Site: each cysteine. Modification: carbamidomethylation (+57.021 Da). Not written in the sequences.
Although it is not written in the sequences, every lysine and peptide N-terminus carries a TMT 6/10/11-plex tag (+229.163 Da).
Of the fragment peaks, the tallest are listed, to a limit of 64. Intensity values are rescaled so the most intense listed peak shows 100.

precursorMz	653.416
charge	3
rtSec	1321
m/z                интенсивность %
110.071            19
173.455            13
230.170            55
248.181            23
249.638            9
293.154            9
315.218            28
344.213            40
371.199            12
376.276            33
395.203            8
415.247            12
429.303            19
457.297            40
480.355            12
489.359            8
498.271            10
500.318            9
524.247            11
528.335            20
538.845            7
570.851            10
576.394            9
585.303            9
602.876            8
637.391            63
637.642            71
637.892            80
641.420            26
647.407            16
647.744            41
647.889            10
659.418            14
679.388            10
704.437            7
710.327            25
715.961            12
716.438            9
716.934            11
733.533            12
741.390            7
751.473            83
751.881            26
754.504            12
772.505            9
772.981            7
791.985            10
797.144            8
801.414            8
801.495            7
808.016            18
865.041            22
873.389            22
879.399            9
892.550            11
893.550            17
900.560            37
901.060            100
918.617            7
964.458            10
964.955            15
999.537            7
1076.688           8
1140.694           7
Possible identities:
1. NALILQSAANKK, probability 99%
Intensity explained: 27% | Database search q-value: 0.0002 | Source protein: Isoform 3 of Dynein axonemal heavy chain 12 (DNAH12, Q6ZR08-3) | Organism: Homo sapiens | Measured neutral mass: 1957.226 Da
Peak annotations: cleaved tag = 230.170; b1 = 344.213; y1 = 376.276; b2 = 415.247; b3 = 528.335; y6 2+ = 538.845; y7 2+ = 602.876; b4 = 641.420; p-H2O 3+ = 647.407; p-NH3 3+ = 647.744; y8 2+ = 659.418; y9 2+ = 715.961; y2 = 733.533; b5 = 754.504; y10 2+ = 772.505; b11 2+ = 791.985; y11 2+ = 808.016; y4 = 918.617; y6 = 1076.688

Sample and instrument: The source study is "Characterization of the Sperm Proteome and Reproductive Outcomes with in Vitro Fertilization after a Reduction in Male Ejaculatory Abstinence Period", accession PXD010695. The origin of the sample is Homo sapiens. Proteolytic enzyme: trypsin. Acquisition: HCD on Orbitrap Fusion.